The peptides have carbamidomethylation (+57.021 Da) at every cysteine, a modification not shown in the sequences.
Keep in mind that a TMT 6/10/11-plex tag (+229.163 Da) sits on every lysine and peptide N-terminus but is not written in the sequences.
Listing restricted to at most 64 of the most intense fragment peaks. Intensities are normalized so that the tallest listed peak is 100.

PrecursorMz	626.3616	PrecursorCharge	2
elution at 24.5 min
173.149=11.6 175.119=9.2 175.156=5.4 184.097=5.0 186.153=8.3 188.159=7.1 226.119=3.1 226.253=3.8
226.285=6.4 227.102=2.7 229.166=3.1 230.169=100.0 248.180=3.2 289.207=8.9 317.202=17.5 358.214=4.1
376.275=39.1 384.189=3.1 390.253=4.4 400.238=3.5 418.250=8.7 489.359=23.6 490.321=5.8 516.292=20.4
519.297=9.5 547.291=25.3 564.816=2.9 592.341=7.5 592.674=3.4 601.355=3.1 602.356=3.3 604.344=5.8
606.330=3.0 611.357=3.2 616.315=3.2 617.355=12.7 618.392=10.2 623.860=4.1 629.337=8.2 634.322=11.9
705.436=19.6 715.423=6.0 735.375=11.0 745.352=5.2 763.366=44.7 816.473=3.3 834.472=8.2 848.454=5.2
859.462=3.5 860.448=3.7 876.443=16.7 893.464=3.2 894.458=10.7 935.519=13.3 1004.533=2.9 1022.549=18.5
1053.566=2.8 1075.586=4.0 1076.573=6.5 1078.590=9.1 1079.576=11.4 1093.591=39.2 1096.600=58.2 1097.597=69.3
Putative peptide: STESELK (99%)
PTMs: only the fixed ones; Formula: C48[13C]8H96N10[15N]2O19; Share of listed intensity explained: 51%; Source protein: DNA repair protein RAD50 (RAD50, Q92878); Neutral mass: 1250.709 Da
Annotated peaks: 230.169 is whole tag; 289.207 is a1; 317.202 is b1; 376.275 is y1; 390.253 is a2; 400.238 is b2-H2O; 418.250 is b2; 489.359 is y2; 519.297 is a3; 547.291 is b3; 606.330 is a4; 616.315 is b4-H2O; 617.355 is prec-H2O 2+; 618.392 is y3; 634.322 is b4; 705.436 is y4; 735.375 is a5; 745.352 is b5-H2O; 763.366 is b5; 816.473 is y5-H2O; 834.472 is y5; 848.454 is a6; 876.443 is b6; 935.519 is y6

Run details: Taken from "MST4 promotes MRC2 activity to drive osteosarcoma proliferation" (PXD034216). Biological source: Homo sapiens. Sample details: strain: SaOS-2; material: osteosarcoma cells; tmt mix: MST4 overexpression and empty vector control, three replicates each. The enzyme used for digestion was trypsin. Spectra were acquired by HCD fragmentation; the instrument was Orbitrap Fusion.